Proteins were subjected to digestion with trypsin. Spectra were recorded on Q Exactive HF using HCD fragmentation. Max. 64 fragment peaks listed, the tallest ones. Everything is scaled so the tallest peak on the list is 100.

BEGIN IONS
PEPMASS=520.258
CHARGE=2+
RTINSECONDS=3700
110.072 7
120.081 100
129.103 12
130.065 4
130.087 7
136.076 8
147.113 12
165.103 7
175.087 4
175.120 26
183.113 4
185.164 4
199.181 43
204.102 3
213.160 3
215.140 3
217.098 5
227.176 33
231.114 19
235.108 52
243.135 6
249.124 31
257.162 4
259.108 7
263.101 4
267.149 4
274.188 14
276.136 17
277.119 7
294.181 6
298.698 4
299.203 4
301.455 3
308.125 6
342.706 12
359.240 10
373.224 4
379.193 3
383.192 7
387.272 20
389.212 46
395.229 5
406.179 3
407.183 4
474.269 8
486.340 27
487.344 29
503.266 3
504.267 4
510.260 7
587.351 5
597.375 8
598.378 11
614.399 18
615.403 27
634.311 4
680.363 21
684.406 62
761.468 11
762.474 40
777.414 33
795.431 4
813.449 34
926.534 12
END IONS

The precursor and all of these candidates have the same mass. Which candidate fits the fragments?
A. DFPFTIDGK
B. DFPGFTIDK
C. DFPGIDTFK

C, peptide DFPGIDTFK.

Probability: 0.99
Marked peaks:
120.081,immonium F
129.103,y1-H2O
130.087,y1-NH3
147.113,y1
235.108,a2
263.101,b2
294.181,y2
383.192,internal PGID
389.212,y7^2
395.229,y3
510.260,y4
680.363,y6
777.414,y7